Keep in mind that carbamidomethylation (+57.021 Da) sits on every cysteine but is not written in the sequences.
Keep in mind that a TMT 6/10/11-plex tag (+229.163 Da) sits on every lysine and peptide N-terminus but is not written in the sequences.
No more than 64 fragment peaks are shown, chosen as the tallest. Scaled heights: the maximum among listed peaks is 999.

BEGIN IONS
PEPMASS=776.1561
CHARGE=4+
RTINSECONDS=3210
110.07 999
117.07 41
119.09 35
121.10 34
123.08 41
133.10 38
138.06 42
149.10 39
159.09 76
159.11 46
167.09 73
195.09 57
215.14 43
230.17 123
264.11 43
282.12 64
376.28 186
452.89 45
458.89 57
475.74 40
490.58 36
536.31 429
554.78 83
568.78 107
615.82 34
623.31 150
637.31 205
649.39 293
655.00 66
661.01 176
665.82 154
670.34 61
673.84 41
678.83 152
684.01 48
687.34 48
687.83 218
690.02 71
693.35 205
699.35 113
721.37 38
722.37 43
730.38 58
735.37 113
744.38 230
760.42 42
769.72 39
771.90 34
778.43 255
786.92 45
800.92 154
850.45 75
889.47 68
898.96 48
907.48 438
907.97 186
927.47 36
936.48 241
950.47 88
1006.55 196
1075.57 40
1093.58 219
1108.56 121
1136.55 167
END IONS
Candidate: RCEAFGWHTIIVDGHSVEELCK
Chance of being right: 0.99
Modifications: only the fixed ones
Elemental formula: C131[13C]8H215N35[15N]2O39S2
Cleavages seen: 16 of 21
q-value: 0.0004
Protein match: Transketolase (Tkt, P40142)
Residues the ladder does not order: R1-G6
Assigned peaks: {"y1": 376.28, "y2": 536.31, "y3": 649.39, "y4": 778.43, "y5": 907.48, "y6": 1006.55, "y7": 1093.58, "y8 2+": 615.82, "b6": 950.47, "b6 2+": 475.74, "b7": 1136.55, "b7 2+": 568.78, "b8 2+": 637.31, "b9 2+": 687.83, "b9 3+": 458.89, "b10 2+": 744.38, "b11 2+": 800.92, "b12 2+": 850.45, "b13 2+": 907.97, "b14 2+": 936.48, "b15 3+": 670.34, "b16 3+": 699.35, "y4-H2O": 760.42, "y5-H2O": 889.47, "y7-H2O": 1075.57, "b9-H2O 2+": 678.83, "b10-H2O 2+": 735.37, "b13-H2O 2+": 898.96, "b14-H2O 2+": 927.47, "a7": 1108.56, "prec-NH3 4+": 771.90, "GH-CO internal": 167.09, "GH internal": 195.09, "TI internal": 215.14, "GHS-H2O internal": 264.11, "GHS internal": 282.12, "H immonium": 110.07, "W immonium": 159.09, "intact tag": 230.17}

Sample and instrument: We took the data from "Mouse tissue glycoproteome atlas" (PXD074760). This sample is of Mus musculus origin. Protein digestion was performed with trypsin. Spectra were acquired by HCD fragmentation; the instrument was Orbitrap Exploris 240.